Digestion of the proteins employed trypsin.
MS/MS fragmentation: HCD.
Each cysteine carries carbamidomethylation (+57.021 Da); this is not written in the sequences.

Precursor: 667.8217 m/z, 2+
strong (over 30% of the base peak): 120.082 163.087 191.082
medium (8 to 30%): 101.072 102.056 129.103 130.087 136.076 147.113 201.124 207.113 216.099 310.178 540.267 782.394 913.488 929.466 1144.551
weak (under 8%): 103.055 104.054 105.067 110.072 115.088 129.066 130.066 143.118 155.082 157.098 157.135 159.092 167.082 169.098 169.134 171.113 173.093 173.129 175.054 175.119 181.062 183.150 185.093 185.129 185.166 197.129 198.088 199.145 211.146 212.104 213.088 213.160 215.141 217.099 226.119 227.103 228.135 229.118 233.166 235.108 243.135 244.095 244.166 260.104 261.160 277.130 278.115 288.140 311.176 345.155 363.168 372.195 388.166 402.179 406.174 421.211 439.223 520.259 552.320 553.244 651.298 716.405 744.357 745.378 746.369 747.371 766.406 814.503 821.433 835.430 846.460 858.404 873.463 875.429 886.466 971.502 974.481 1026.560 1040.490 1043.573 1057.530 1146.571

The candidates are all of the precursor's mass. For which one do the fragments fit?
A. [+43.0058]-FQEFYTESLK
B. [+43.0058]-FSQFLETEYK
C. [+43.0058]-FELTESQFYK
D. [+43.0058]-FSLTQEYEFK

Candidate B: [+43.0058]-FSQFLETEYK. Matching the b and y ions to the spectrum gives 3 for A, 12 for B, 4 for C and 5 for D.

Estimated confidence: 99%
Matched peaks:
mz,ion
147.113,y1
310.178,y2
439.223,y3
540.267,y4
782.394,y6
929.466,y7
1057.530,y8
1144.551,y9
191.082,b1
278.115,b2
406.174,b3
553.244,b4
129.103,y1-18
130.087,y1-17
421.211,y3-18
651.298,y5-18
1040.490,y8-17
520.259,y8-18^2+
260.104,b2-18
388.166,b3-18
163.087,a1
198.088,internal SQ-18
215.141,internal LE-28
216.099,internal SQ
233.166,internal FL-28
243.135,internal LE
261.160,internal FL
345.155,internal SQF-18
363.168,internal SQF
101.072,immonium Q
102.056,immonium E
120.082,immonium F
136.076,immonium Y